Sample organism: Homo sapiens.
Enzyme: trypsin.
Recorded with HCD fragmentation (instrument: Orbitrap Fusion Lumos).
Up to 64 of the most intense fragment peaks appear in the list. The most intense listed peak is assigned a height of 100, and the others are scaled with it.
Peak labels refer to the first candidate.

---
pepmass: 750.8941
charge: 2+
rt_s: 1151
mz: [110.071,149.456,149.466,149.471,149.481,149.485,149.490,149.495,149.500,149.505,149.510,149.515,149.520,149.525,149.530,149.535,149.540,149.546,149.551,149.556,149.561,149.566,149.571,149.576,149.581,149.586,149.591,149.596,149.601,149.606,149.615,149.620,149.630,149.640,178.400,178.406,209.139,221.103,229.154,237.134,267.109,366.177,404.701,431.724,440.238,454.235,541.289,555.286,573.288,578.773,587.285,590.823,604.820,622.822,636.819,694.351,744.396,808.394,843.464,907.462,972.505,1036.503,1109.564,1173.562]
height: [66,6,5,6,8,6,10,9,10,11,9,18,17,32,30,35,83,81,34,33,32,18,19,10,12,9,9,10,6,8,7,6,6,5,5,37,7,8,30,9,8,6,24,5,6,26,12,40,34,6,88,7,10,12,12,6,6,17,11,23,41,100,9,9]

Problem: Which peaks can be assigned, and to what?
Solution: 110.071 immonium H, 229.154 y2+, 366.177 int(VEH), 578.773 b7-NH3++, 587.285 b7++, 636.819 b8++, 694.351 b3+, 744.396 b4-CH4SO+, 808.394 b4+, 843.464 b5-CH4SO+, 907.462 b5+, 972.505 b6-CH4SO+, 1036.503 b6+, 1109.564 b7-CH4SO+, 1173.562 b7+

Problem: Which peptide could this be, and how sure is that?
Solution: (+304.21)-NM(+15.99)QNVEHVPL, probability 99%